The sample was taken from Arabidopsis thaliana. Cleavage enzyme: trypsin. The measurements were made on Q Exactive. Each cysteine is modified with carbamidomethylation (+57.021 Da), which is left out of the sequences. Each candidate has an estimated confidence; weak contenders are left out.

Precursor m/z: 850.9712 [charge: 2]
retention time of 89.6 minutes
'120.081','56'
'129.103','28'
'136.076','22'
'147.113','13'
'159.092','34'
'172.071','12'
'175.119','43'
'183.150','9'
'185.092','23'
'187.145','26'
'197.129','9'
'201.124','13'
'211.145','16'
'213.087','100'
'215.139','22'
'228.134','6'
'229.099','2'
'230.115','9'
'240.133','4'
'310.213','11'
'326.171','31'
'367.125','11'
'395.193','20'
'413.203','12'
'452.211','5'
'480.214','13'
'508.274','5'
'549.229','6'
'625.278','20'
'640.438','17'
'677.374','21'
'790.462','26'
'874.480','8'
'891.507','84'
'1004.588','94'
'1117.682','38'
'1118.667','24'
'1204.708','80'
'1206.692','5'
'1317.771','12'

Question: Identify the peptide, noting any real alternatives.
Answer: GNPDLSLLTINFLQR (confidence 0.99)

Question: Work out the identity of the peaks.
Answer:
- 175.119: y(1)+
- 677.374: y(5)+
- 790.462: y(6)+
- 891.507: y(7)+
- 1004.588: y(8)+
- 1117.682: y(9)+
- 1204.708: y(10)+
- 1317.771: y(11)+
- 172.071: b(2)+
- 874.480: y(7)-NH3+
- 367.125: b(4)-NH3+
- 480.214: b(5)-NH3+
- 185.092: internal PD-CO
- 187.145: internal LT-CO
- 197.129: internal LT-H2O
- 201.124: internal LS
- 213.087: internal PD
- 215.139: internal LT
- 228.134: internal IN
- 326.171: internal PDL
- 413.203: internal PDLS
- 120.081: imm(F)

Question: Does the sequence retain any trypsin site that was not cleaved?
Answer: None present.